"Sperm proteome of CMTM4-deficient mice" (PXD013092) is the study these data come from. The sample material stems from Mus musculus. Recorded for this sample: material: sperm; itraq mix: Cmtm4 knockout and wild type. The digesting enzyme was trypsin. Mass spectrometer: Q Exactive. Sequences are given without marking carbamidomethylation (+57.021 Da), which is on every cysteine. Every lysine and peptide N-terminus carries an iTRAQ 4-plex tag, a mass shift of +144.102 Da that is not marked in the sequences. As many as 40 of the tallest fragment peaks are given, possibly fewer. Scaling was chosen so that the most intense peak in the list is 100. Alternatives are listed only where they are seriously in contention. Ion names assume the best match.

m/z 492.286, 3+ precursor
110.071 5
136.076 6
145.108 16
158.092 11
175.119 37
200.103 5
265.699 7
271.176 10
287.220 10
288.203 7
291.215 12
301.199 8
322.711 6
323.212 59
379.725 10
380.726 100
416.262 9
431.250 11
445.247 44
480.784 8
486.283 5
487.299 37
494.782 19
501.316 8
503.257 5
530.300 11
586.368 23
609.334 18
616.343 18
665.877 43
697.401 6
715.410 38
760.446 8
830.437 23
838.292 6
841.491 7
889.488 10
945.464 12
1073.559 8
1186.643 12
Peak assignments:
175.12: y1
288.20: y2
416.26: y3
487.30: y4
586.37: y5
715.41: y6
830.44: y7
945.46: y8
609.33: y9^2
265.70: b2^2
323.21: b3^2
760.45: b4
380.73: b4^2
889.49: b5
445.25: b5^2
494.78: b6^2
530.30: b7^2
158.09: y1-NH3
271.18: y2-NH3
697.40: y6-H2O
486.28: precursor-H2O^3
200.10: internal AQ
503.26: internal KDD
145.11: whole tag
Peptide call: LKDDEVAQLR
Reliability: 0.99
Alternative assignments: -
Mods: only the fixed ones
Calculated monoisotopic mass: 1473.8395 Da
Protein match: L-lactate dehydrogenase B chain (Ldhb, P16125)
Species: Mus musculus
Measured neutral mass: 1473.836 Da
Residues the ladder does not order: none